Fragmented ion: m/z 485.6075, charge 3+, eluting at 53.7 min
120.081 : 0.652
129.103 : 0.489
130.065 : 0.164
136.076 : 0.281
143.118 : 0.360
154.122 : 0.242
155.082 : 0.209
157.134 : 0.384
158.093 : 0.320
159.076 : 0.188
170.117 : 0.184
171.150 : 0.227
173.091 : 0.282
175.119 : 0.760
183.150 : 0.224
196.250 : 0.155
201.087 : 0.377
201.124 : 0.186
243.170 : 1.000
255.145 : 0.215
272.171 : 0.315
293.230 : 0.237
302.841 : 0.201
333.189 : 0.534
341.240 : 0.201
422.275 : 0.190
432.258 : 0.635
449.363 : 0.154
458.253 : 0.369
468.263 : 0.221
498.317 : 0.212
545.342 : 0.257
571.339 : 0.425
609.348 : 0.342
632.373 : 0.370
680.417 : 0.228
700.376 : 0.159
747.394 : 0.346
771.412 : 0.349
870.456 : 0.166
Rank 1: GIRGPQVDSLVSAR
Estimated probability: 0.99
Precursor mass error: +0.4 ppm
Share of listed intensity explained: 31%
Peptide ends: one end was not made by the enzyme
Assignments:
* 143.118 = a2
* 158.093 = y1-NH3
* 175.119 = y1
* 333.189 = y3
* 432.258 = y4
* 545.342 = y5
* 609.348 = b6
* 632.373 = y6
* 747.394 = y7

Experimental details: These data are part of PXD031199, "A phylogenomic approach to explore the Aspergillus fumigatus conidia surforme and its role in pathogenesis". Recorded for this sample: material: conidial surface peptides (trypsin shaving); medium: potato dextrose agar. The sample was digested using trypsin. Measurements were performed with Q Exactive HF as the instrument.